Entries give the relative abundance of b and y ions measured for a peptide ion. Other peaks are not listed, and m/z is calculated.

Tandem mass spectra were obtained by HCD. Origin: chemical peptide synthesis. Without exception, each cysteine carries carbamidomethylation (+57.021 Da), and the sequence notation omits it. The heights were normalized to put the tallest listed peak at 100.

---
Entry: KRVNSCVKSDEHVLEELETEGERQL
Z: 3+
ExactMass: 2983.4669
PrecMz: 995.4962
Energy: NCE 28
mass_to_charge: [416.2616,587.8035,602.3256,720.8542,731.3682,770.3884,826.9305,832.4159,841.4232,891.4518,905.9445,955.9731,961.4585,972.5408,1012.5151,1074.5426,1077.0364,1127.5603,1174.5997,1192.0815,1203.5852,1332.6278,1445.7118]
h: [11,11,17,56,11,100,44,22,11,39,11,22,28,6,22,17,22,6,17,11,17,11,22]
ann: ["y3","b10++","y5","b12++","y6","b13++","b14++","y7","y14++","b15++","y15++","b16++","y8","b8","b17++","y9","b18++","b19++","b10","b20++","y10","y11","y12"]

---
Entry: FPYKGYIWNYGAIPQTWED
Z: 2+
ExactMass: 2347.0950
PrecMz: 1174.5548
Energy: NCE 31
mass_to_charge: [245.1284,263.0874,408.1918,449.1667,536.2867,550.2144,593.3082,678.2729,730.8535,756.3715,775.3257,869.4556,888.4098,1055.5349,1169.5779,1332.6411,1389.6626,1460.6997,1573.7838]
h: [2,6,3,6,4,10,3,3,2,9,100,15,7,8,6,8,3,18,29]
ann: ["b2","y2","b3","y3","b4","y4","b5","y5","b12++","b6","y6","b7","y7","b8","b9","b10","b11","b12","b13"]

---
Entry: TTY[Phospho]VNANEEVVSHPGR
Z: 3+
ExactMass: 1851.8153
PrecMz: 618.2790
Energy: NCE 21
mass_to_charge: [203.1026,277.1457,326.6799,329.1932,376.2141,440.7354,446.1323,466.2521,505.2567,545.2007,553.2841,562.2782,597.7968,652.3525,654.8182,659.2437,704.3524,751.4210,762.8220,825.8672,844.3237,876.3911,880.4636,973.3663,1102.4088]
h: [27,4,7,19,6,2,12,9,2,12,22,12,11,21,43,2,29,7,5,100,1,6,2,2,8]
ann: ["b2","y5++","y6++","y3","y7++","y8++","b3","y4","y9++","b4","y5","y10++","y11++","y6","y12++","b5","y13++","y7","b13++","y14++","b7","y15++","y8","b8","b9"]

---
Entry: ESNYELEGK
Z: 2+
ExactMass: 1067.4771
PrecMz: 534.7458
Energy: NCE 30
mass_to_charge: [147.1128,204.1343,217.0819,331.1248,333.1768,369.6871,426.7085,446.2609,575.3035,738.3668,852.4098,939.4418]
h: [23,100,14,7,58,6,3,95,99,57,34,11]
ann: ["y1","y2","b2","b3","y3","y6++","y7++","y4","y5","y6","y7","y8"]

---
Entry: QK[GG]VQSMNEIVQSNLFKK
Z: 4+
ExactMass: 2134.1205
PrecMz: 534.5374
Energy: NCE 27
mass_to_charge: [147.1128,235.6397,275.2078,299.6690,343.1850,368.7213,371.2037,408.7053,422.2762,432.7505,440.5821,465.7267,470.2722,482.2847,484.2623,530.2480,538.8268,586.7900,598.3307,603.3481,636.3243,649.4032,660.3695,669.6946,685.3628,725.8898,736.4352,769.4058,816.4033,833.4351,864.4938,963.5622,1059.4888,1076.6462]
h: [7,2,5,1,4,3,9,2,6,8,2,3,10,33,2,5,35,2,4,26,2,4,100,2,13,13,19,31,7,3,23,26,2,7]
ann: ["y1","b3++","y2","b4++","b5++","y6++","b2","b6++","y3","y7++","y11+++","b7++","b3","y8++","y12+++","b8++","y9++","b9++","b4","y10++","b10++","y5","y11++","y16+++","b5","y12++","y6","y13++","b6","y14++","y7","y8","b8","y9"]

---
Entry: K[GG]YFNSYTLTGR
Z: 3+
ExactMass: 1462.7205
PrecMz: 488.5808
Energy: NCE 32
mass_to_charge: [136.0744,175.1190,232.1404,333.1881,377.6796,406.2085,446.2722,509.7351,547.3198,553.2769,667.3198,710.3832,754.3519,797.4152,917.4152,1018.4629]
h: [84,9,10,43,2,8,50,1,100,11,9,9,23,3,3,1]
ann: ["Y immonium","y1","y2","y3","b5++","b2","y4","b7++","y5","b3","b4","y6","b5","y7","b6","b7"]

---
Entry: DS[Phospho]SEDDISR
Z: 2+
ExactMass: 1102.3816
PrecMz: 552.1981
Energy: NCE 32
mass_to_charge: [175.1190,262.1510,283.0326,375.2350,490.2620,605.2889,734.3315,821.3635]
h: [20,41,5,30,38,100,58,21]
ann: ["y1","y2","b2","y3","y4","y5","y6","y7"]

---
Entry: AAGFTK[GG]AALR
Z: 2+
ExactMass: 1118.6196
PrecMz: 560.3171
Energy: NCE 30
mass_to_charge: [143.0815,175.1190,200.1030,288.2030,336.7112,347.1714,359.2401,387.2350,430.2773,448.2191,460.7693,489.2800,524.7985,672.4152,690.3569,761.3940,773.4628,920.5312,945.5153,977.5527,1048.5898]
h: [25,31,25,17,2,4,23,34,48,3,26,33,22,52,8,4,100,16,3,55,2]
ann: ["b2","y1","b3","y2","y5++","b4","y3","y6++","y4","b5","y7++","y8++","y9++","y5","b6","b7","y6","y7","b9","y8","y9"]

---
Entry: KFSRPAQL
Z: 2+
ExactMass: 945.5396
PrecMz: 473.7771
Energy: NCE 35
mass_to_charge: [132.1019,260.1605,276.1707,344.2005,408.2298,428.2504,519.3038,584.3515,671.3835,815.4523,818.4519]
h: [8,4,2,2,4,6,3,2,59,5,100]
ann: ["y1","y2","b2","b6++","b7++","y4","b4","y5","y6","b7","y7"]

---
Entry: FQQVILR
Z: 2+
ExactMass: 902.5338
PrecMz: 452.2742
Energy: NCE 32
mass_to_charge: [175.1190,276.1343,288.2030,401.2871,500.3555,628.4141,756.4727]
h: [86,21,20,29,31,100,9]
ann: ["y1","b2","y2","y3","y4","y5","y6"]